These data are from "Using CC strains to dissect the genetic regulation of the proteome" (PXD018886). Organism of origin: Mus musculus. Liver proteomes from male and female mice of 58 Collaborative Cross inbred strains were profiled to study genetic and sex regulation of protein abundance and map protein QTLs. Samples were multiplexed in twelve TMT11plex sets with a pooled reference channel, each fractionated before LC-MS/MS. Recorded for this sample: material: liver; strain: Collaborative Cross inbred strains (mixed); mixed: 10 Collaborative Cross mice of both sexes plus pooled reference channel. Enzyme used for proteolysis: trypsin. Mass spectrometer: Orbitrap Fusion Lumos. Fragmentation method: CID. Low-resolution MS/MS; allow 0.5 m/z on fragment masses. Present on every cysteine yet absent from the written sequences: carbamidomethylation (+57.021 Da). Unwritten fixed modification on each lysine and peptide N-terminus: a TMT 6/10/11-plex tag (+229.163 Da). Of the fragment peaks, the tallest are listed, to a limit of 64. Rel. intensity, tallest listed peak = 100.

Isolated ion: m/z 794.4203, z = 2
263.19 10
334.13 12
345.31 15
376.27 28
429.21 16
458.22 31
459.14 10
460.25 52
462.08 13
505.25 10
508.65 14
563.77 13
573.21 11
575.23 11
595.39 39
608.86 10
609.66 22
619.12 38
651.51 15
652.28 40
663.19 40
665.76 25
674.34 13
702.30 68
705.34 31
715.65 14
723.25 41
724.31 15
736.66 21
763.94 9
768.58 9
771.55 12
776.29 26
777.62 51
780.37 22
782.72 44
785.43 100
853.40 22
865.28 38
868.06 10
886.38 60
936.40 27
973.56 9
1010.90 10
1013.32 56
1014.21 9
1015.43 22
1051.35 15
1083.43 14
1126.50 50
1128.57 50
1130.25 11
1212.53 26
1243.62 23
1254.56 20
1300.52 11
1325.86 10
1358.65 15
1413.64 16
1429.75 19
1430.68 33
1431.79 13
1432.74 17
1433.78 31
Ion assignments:
376.27,y1 +K
505.25,y2 +E
652.28,y3 +F
723.25,y4 +A
886.38,y5 +Y
1015.43,y6 +E
1128.57,y7 +L
1243.62,y8 +D
460.25,b2 +DD
573.21,b3 +L
702.30,b4 +E
865.28,b5 +Y
936.40,b6 +A
1083.43,b7 +F
1212.53,b8 +E
674.34,a4
785.43,precursor-18(2+)
724.31,y4 13C
Best match: DDLEYAFEK 99%
PTMs: only the fixed ones
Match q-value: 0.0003
Source protein: UDP-glucuronosyltransferase (Ugt2b1, Q8R084)
Residues: 84-92
Organism: Mus musculus
Measured neutral mass: 1586.826 Da